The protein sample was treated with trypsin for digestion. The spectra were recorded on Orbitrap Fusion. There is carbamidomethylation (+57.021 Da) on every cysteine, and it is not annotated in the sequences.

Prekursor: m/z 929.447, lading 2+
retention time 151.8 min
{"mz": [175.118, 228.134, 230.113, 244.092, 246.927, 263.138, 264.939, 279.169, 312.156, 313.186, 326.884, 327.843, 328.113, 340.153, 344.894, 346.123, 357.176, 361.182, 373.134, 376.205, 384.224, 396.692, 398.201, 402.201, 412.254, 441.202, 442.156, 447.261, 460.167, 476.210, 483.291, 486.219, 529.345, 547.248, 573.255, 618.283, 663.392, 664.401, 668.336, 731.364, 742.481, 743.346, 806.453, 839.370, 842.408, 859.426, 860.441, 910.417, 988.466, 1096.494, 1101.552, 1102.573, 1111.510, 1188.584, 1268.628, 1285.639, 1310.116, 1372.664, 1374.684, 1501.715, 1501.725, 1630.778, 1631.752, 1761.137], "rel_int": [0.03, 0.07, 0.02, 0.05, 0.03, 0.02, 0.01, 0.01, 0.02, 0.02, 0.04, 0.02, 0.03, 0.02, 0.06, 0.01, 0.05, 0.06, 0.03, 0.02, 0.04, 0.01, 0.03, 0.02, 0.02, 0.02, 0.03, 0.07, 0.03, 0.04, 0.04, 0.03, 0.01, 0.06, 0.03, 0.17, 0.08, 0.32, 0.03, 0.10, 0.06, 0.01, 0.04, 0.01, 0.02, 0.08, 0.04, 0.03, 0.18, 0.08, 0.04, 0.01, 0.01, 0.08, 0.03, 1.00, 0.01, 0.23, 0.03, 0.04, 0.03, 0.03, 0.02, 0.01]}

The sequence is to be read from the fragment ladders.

A precursor at m/z 929.447 with charge 2+ means a neutral mass of 1856.879 Da.

y series read C-terminus first; origin at water plus a proton (19.018):
y1 175.118: +156.100 = R
y 361.182: +186.064 = perhaps W, or A + D, or E + G (order unknown)
y 476.210: +115.028 = D
y 547.248: +71.038 = A
y 618.283: +71.035 = A
y 731.364: +113.081 = L/I
y 859.426: +128.062 = Q
y 988.466: +129.040 = E
y 1101.552: +113.086 = L/I
y 1188.584: +87.032 = S
y 1285.639: +97.055 = P
y 1372.664: +87.025 = S
y 1501.715: +129.051 = E
Delta (MH+ - last y): 356.17 = an unassigned stretch

b series from the N-terminal end, starting value H+ (1.007):
b2 228.134: +227.127 = perhaps A + R, or L/I + N, or Q + V (order unknown)
b3 357.176: +129.042 = E
b4 486.219: +129.043 = E
b5 573.255: +87.036 = S

So far the sequence reads [gap 227.127]EESPSLEQLAAD[gap 186.064]R, with masses in place of the unread parts. Read L as L or I.

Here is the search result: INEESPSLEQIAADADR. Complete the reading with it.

227.127: IN, 227.127 by calculation
186.064: AD, 186.064 by calculation
The peptide's calculated mass is 1856.875 Da.

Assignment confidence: firm
Interpreted peaks: 175.118 y1 +R, 361.182 y3 +AD, 476.210 y4 +D, 547.248 y5 +A, 618.283 y6 +A, 731.364 y7 +I, 859.426 y8 +Q, 988.466 y9 +E, 1101.552 y10 +L, 1188.584 y11 +S, 1285.639 y12 +P, 1372.664 y13 +S, 1501.715 y14 +E, 228.134 b2 +IN, 357.176 b3 +E, 486.219 b4 +E, 573.255 b5 +S, 842.408 y8-NH3, 340.153 b3-NH3, 244.092 NE internal, 313.186 QIA internal, 328.113 EES-H2O internal, 346.123 EES internal, 373.134 NEE internal, 384.224 QIAA internal, 460.167 NEES internal